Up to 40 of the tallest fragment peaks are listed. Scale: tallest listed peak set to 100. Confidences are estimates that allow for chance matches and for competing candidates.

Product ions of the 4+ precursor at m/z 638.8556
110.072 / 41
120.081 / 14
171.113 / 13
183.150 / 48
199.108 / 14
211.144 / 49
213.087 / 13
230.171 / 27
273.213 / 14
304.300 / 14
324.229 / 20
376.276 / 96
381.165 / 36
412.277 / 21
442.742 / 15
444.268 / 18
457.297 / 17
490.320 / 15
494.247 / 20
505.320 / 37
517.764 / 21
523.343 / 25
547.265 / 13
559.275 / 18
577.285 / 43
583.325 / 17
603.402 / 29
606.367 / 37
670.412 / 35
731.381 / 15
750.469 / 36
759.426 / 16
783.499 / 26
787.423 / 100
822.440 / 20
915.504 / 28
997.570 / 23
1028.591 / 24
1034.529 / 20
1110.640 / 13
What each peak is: whole tag 230.171 | internal IPI 324.229 | y1 376.276 | y2 505.320 | y7(2+) 517.764 | b3-18 559.275 | b3 577.285 | y3 606.367 | a5 759.426 | b5 787.423 | y5 822.440 | y7 1034.529 | b8 1110.640
Best match: (+229.16)-MESPIPILPLPTPDSETEK(+229.16)
Confidence: 99%
Formula: C109[13C]8H192N22[15N]2O36S
Explained intensity: 43%
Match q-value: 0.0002
Order not fixed by the main ion series: M1-S3, P4-I5, P6-L8, P9-T12, P13-D14, S15-E16
Probably mixed in: (+229.16)-DALSDLALHFLNK(+229.16) (3+), giving y2 490.320 | y3 603.402 | b5 731.381 | y4 750.469 | b7 915.504

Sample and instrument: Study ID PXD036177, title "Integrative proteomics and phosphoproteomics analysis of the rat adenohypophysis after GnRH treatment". organism=Rattus norvegicus. Recorded for this sample: material: adenohypophysis; multiplexed conditions: negative control and GnRH (gonadorelin) treated. Digestion: trypsin. The peptide ions were fragmented by HCD; the mass spectrometer was Q Exactive HF.